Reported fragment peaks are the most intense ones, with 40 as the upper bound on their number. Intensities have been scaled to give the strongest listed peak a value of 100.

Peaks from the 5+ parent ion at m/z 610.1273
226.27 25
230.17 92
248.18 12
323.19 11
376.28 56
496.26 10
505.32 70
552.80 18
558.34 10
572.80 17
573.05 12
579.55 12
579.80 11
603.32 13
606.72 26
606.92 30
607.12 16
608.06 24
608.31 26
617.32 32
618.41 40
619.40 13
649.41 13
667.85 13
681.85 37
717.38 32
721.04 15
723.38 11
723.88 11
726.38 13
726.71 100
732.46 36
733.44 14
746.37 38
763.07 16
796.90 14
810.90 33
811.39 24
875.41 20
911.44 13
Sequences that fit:
  (tmt)-NSFREQLEEEEEAK(tmt)HNLEK(tmt) (99%)
Mods: a TMT 6/10/11-plex tag on the N-terminus, a TMT 6/10/11-plex tag on K14 and a TMT 6/10/11-plex tag on K19
Theoretical neutral mass: 3045.5976 Da
Intensity explained: 69%
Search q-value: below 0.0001
Organism: Homo sapiens
Residues whose order the peaks leave open: N1-Q6, A13-K14
Interpreted peaks: whole tag (230.17), y1+ (376.28), b6++ (496.26), y2+ (505.32), b7++ (552.80), precursor-NH3^5 (606.72), precursor-NH3^5 13C (606.92), b8-H2O++ (608.31), b8++ (617.32), y3+ (618.41), y7++ (649.41), b9++ (681.85), b4-NH3+ (717.38), b14+++ (726.71), y4+ (732.46), b10++ (746.37), b11++ (810.90), b12++ (875.41)

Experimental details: The biological material was derived from Homo sapiens. The study examines how the kinase MST4 drives osteosarcoma cell proliferation. SaOS-2 osteosarcoma cells overexpressing MST4 were compared with empty-vector control cells (three dish replicates each) by TMT-labelled quantitative proteomics, with follow-up PRM validation and siRNA knockdown of candidate proteins. Sample conditions: strain: SaOS-2; material: osteosarcoma cells; tmt mix: MST4 overexpression and empty vector control, three replicates each. The digestion used trypsin. The spectra come from Orbitrap Fusion, and fragmentation was by HCD.